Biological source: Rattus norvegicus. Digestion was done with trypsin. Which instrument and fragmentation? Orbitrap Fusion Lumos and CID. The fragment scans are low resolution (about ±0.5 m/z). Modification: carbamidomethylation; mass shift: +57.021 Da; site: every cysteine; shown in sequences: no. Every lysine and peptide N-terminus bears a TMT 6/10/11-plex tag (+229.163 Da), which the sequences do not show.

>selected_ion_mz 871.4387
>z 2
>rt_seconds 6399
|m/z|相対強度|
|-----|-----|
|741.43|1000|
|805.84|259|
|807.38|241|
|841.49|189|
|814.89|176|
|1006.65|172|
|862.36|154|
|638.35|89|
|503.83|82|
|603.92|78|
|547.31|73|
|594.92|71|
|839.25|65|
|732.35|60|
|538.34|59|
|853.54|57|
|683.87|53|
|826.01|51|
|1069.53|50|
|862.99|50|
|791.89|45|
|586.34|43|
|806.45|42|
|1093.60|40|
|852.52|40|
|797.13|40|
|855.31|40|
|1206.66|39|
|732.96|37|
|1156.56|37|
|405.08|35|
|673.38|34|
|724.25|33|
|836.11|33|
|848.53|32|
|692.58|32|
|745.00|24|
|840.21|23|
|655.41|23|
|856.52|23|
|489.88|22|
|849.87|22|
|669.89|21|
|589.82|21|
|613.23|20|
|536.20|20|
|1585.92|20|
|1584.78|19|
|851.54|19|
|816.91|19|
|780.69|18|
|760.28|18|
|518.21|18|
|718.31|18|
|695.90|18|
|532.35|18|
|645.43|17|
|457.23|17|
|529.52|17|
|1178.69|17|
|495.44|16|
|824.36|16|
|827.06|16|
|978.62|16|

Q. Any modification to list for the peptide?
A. No, none.

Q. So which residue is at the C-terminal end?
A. Leucine or isoleucine, L/I.

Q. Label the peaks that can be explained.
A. 503.83 b_7^2, 536.20 y_4, 586.34 b_3, 655.41 b_4-18, 673.38 b_4, 741.43 b_11^2, 805.84 b_12^2, 841.49 a_6, 851.54 b_6-18, 852.52 b_6-17, 855.31 y_7-18, 862.36 parent-18^2, 1006.65 b_7, 1069.53 y_9, 1093.60 b_8, 1156.56 y_10, 1206.66 b_9

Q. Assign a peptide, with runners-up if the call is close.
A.
* ARESPVHSICDEL	secure

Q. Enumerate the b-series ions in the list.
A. b3, b4, b7, b8, b9, b11 and b12.